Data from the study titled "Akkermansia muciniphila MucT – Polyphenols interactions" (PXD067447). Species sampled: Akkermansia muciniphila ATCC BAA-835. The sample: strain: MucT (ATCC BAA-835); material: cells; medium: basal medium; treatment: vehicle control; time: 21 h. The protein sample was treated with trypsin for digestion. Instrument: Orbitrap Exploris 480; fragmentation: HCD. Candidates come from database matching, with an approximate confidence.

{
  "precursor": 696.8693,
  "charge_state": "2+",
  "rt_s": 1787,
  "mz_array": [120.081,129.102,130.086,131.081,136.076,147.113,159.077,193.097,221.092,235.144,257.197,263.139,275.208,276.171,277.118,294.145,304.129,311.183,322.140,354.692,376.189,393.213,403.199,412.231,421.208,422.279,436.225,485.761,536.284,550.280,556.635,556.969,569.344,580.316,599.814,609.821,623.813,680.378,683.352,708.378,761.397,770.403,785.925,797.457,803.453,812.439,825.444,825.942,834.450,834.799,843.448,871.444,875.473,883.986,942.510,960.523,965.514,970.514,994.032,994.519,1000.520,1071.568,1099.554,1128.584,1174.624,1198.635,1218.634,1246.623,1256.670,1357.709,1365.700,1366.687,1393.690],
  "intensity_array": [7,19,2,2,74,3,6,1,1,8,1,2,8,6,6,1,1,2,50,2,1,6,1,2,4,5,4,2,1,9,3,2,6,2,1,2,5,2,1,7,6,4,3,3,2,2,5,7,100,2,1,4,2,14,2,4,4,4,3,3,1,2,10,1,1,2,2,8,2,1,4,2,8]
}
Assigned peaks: y1 = 147.113, y7 = 803.453, y10 = 1174.624, b11 = 1246.623, b11++ = 623.813, y1-H2O = 129.102, y1-NH3 = 130.086, a11 = 1218.634, immonium F = 120.081
Ranking:
1. AFEELGLSGWRK | 45%
Neutral mass: 1391.724 Da
Looks chimeric with: TGYVPGRTPAQYVEFFKK, 3+, precursor 696.70. Ions: b2 = 159.077, y2 = 275.208, b3 = 322.140, b4 = 421.208, y3 = 422.279, y4 = 569.344, y6 = 797.457, y7 = 960.523, b10 = 1000.520, b11 = 1128.584, y10 = 1256.670, y11 = 1357.709